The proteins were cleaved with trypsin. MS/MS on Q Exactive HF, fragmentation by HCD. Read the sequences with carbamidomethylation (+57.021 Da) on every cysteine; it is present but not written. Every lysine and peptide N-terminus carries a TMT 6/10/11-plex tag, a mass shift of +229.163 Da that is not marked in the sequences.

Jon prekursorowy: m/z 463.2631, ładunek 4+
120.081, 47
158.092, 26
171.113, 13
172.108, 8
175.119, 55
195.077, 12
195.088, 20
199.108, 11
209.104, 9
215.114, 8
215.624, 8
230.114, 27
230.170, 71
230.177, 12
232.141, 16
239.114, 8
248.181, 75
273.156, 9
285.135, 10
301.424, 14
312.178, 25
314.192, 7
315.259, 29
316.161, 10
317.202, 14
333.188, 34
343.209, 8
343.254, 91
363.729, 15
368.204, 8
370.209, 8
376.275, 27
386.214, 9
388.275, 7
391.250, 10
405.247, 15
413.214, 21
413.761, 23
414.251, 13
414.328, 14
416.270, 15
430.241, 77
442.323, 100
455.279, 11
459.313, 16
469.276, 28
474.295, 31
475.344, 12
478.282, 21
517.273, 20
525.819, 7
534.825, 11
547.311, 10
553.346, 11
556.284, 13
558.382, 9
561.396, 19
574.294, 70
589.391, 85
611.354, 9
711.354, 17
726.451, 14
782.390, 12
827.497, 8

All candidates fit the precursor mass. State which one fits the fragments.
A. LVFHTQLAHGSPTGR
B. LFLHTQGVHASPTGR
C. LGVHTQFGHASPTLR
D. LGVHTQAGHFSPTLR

Answer A: LVFHTQLAHGSPTGR.

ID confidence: very high
Fragment matches: 120.08: imm(F) | 158.09: y1-NH3 | 171.11: int PT-CO | 175.12: y1 | 195.09: int HG | 199.11: int PT | 209.10: int AH | 215.11: y2-NH3 | 215.62: y4^2 | 230.11: int TQ | 230.17: intact tag | 232.14: y2 | 239.11: int HT | 285.14: int FH | 315.26: a1 | 316.16: y3-NH3 | 333.19: y3 | 343.25: b1 | 363.73: b4^2 | 405.25: b5-H2O^2 | 413.21: y4-NH3 | 414.25: b5^2 | 414.33: a2 | 430.24: y4 | 442.32: b2 | 469.28: b6-H2O^2 | 478.28: b6^2 | 517.27: y5 | 525.82: b7-H2O^2 | 534.83: b7^2 | 556.28: y6-H2O | 561.40: a3 | 574.29: y6 | 589.39: b3 | 711.35: y7 | 726.45: b4 | 782.39: y8 | 827.50: b5